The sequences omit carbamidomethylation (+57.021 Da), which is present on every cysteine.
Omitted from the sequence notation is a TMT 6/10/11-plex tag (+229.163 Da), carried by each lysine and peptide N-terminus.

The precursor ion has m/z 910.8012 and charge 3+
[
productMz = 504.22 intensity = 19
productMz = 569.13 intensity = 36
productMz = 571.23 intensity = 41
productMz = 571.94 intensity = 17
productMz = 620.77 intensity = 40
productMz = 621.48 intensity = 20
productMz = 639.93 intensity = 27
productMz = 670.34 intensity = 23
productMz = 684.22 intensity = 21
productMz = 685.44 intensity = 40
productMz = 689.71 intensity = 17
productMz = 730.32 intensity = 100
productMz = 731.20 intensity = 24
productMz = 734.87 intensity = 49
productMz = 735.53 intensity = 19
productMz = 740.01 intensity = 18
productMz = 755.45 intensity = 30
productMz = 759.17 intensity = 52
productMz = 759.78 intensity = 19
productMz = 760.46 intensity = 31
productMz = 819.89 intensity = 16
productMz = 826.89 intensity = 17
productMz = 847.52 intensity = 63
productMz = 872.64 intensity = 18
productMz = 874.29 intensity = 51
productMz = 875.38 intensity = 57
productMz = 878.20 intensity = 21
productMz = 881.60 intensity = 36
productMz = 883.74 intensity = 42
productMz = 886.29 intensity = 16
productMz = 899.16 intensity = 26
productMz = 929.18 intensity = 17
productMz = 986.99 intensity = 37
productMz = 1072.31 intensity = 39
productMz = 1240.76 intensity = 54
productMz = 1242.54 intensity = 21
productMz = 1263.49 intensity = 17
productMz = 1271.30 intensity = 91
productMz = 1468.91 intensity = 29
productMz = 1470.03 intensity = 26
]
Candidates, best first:
#1 ITTGQPSNLVEVDCLDPNPFITA (60%)
Neutral mass: 2729.382 Da
Identified fragments:
y7 759.17
y8 874.29
b5 730.32
b10 1240.76
b11 2+ 685.44
b12 1468.91
b12 2+ 734.87
b14 2+ 872.64
b15 2+ 929.18
b16 2+ 986.99
b5 isotope 731.20
b12 isotope 1470.03

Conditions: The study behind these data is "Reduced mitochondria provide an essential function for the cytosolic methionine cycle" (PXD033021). The origin of the sample is Paratrimastix pyriformis. Conditions of this sample: material: cells; tmt channels: differential centrifugation subcellular fractions (LOPIT). Protease for the digest: trypsin. For these measurements the instrument was Orbitrap Fusion and fragmentation was done by CID. Fragments were measured at unit resolution, so match them within 0.5 m/z.